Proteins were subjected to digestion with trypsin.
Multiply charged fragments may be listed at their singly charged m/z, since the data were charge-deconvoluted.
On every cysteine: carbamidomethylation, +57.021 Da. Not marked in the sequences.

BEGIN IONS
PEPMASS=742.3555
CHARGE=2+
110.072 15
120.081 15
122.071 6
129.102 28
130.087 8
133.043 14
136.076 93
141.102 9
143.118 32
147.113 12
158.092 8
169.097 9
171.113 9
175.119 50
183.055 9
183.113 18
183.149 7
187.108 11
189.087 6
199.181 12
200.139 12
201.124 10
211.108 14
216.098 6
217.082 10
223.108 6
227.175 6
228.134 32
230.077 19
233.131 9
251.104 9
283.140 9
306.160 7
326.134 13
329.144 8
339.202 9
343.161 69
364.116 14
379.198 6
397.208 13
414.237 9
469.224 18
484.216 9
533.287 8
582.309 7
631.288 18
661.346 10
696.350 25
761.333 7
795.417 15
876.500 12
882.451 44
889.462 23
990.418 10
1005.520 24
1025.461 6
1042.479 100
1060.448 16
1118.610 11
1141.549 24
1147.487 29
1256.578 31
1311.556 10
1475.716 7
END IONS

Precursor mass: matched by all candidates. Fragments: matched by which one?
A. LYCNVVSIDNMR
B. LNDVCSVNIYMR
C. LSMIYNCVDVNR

Answer: B
b and y ions matched in the spectrum: 2 for A, 12 for B and 2 for C.

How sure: almost certain
Annotated peaks:
- 175.119: y1
- 306.160: y2
- 469.224: y3
- 582.309: y4
- 696.350: y5
- 795.417: y6
- 882.451: y7
- 1042.479: y8
- 1141.549: y9
- 1256.578: y10
- 228.134: b2
- 343.161: b3
- 158.092: y1-NH3
- 1025.461: y8-NH3
- 211.108: b2-NH3
- 326.134: b3-NH3
- 200.139: a2
- 169.097: internal-SV-H2O
- 187.108: internal-SV
- 230.077: internal-ND
- 329.144: internal-NDV
- 414.237: internal-SVNI
- 133.043: immonium C(cam)
- 136.076: immonium Y